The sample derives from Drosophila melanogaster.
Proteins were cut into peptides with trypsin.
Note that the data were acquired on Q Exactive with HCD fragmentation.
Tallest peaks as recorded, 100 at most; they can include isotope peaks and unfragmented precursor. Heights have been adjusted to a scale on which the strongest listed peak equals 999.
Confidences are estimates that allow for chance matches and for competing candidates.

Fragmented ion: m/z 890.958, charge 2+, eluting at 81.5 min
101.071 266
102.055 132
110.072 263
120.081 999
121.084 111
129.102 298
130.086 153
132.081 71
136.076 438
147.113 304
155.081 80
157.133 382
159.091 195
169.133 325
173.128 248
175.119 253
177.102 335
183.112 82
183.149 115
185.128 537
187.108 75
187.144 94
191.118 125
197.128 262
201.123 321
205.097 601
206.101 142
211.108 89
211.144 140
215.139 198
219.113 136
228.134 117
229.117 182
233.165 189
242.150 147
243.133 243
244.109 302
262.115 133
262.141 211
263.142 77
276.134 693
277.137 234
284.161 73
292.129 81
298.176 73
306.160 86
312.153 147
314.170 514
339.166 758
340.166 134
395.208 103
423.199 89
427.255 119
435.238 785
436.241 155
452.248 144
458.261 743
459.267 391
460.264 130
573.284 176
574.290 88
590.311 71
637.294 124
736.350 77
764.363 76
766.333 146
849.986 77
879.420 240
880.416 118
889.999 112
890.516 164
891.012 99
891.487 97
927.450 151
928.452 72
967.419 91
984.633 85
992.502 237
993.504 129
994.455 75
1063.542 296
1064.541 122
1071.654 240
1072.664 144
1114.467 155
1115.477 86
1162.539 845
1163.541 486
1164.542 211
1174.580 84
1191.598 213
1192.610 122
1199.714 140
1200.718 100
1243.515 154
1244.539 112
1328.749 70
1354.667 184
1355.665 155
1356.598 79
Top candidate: AIELYQALLESDPYR, probability 0.99
Formula: C81H125N19O26
Calculated mass: 1779.9043 Da
Matched intensity: 27%
Bonds covered: 11 of 14
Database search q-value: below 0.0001
Stretches of unproven order: A1-I2, S11-D12, P13-Y14
Fragment matches:
y3: 435.238
b2: 185.128
b3: 314.170
Y immonium: 136.076
a2: 157.133
y9: 1063.542
Q immonium: 101.071
y1: 175.119
y7: 879.420
y8: 992.502
y10: 1191.598
y11: 1354.667
y3 M+1: 436.241
y11 M+1: 1355.665
y6: 766.333
E immonium: 102.055
y8 M+1: 993.504
y5: 637.294
y10 M+1: 1192.610
y9 M+1: 1064.541
b4: 427.255
y7 M+1: 880.416
y10-NH3: 1174.580
b5: 590.311